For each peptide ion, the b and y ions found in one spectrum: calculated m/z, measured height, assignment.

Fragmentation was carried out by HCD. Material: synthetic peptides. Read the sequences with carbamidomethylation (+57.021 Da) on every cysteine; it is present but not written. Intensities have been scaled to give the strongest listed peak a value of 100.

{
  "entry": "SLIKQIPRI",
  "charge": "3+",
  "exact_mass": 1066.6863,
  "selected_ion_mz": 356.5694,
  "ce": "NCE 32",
  "peak_mz": [132.102, 193.132, 201.123, 288.203, 314.207, 377.750, 385.256, 434.292, 442.302, 498.340, 570.361, 626.398, 754.493, 867.577],
  "rel_int": [1, 5, 14, 5, 4, 14, 100, 2, 2, 21, 18, 57, 14, 1],
  "ion": ["y1", "y3 2+", "b2", "y2", "b3", "y6 2+", "y3", "y7 2+", "b4", "y4", "b5", "y5", "y6", "y7"]
}

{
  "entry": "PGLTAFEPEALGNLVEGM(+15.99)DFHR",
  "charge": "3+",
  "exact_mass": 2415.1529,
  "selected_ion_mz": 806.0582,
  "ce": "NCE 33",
  "peak_mz": [155.081, 175.119, 268.166, 312.178, 369.213, 389.669, 440.250, 454.190, 459.246, 503.724, 560.266, 574.273, 587.319, 645.798, 716.361, 778.330, 850.907, 907.373, 942.457, 1006.441, 1013.494, 1119.525, 1126.578, 1183.599, 1233.568, 1290.590, 1297.642, 1403.674, 1410.726],
  "rel_int": [58, 44, 53, 17, 17, 5, 32, 9, 28, 13, 7, 21, 30, 9, 72, 60, 39, 100, 62, 72, 42, 10, 13, 16, 12, 33, 29, 9, 11],
  "ion": ["b2", "y1", "b3", "y2", "b4", "y6 2+", "b5", "y7 2+", "y3", "y8 2+", "y9 2+", "y4", "b6", "y11 2+", "b7", "y6", "y15 2+", "y7", "b9", "y8", "b10", "y9", "b11", "b12", "y10", "y11", "b13", "y12", "b14"]
}

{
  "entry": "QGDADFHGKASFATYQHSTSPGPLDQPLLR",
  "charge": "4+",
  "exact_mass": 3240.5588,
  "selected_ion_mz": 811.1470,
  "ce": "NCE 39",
  "peak_mz": [175.119, 186.087, 249.674, 288.203, 301.114, 401.287, 476.285, 498.340, 553.322, 626.398, 741.425, 798.857, 828.327, 854.509, 951.562, 1008.584, 1105.636, 1192.668, 1293.716, 1380.748],
  "rel_int": [39, 4, 6, 8, 3, 10, 13, 79, 4, 100, 51, 3, 7, 18, 16, 20, 37, 11, 12, 16],
  "ion": ["y1", "b2", "y4 2+", "y2", "b3", "y3", "y8 2+", "y4", "y10 2+", "y5", "y6", "b15 2+", "b8", "y7", "y8", "y9", "y10", "y11", "y12", "y13"]
}

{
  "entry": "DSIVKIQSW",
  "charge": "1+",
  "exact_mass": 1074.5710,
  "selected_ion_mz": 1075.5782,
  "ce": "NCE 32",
  "peak_mz": [203.066, 205.097, 292.129, 316.150, 415.219, 420.188, 533.272, 543.314, 656.398, 661.367, 760.435, 784.456, 871.488, 960.551],
  "rel_int": [5, 4, 3, 100, 71, 3, 2, 12, 91, 34, 11, 31, 10, 2],
  "ion": ["b2", "y1", "y2", "b3", "b4", "y3", "y4", "b5", "b6", "y5", "y6", "b7", "b8", "y8"]
}

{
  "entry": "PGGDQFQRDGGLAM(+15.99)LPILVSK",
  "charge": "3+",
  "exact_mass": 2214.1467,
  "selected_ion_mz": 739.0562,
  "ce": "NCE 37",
  "peak_mz": [147.113, 155.081, 212.103, 234.145, 327.130, 333.213, 446.297, 455.188, 501.225, 558.247, 602.257, 614.789, 650.307, 656.434, 723.825, 769.518, 780.367, 828.894, 1115.486, 1228.571],
  "rel_int": [40, 32, 18, 100, 32, 32, 30, 4, 5, 16, 5, 30, 63, 38, 59, 8, 24, 7, 8, 5],
  "ion": ["y1", "b2", "b3", "y2", "b4", "y3", "y4", "b5", "b9 2+", "b11 2+", "b6", "b12 2+", "b13 2+", "y6", "b14 2+", "y7", "b15 2+", "b16 2+", "b11", "b12"]
}

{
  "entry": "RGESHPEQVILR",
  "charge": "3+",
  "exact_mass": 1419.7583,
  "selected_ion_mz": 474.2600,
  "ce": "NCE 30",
  "peak_mz": [175.119, 284.135, 288.203, 343.172, 397.183, 401.287, 427.758, 430.204, 461.212, 500.355, 510.746, 539.804, 567.263, 628.414, 632.836, 757.457, 854.509],
  "rel_int": [23, 17, 9, 9, 18, 14, 64, 18, 20, 22, 11, 3, 100, 52, 2, 31, 28],
  "ion": ["y1", "b5 2+", "y2", "b3", "b7 2+", "y3", "y7 2+", "b4", "b8 2+", "y4", "b9 2+", "y9 2+", "b5", "y5", "y11 2+", "y6", "y7"]
}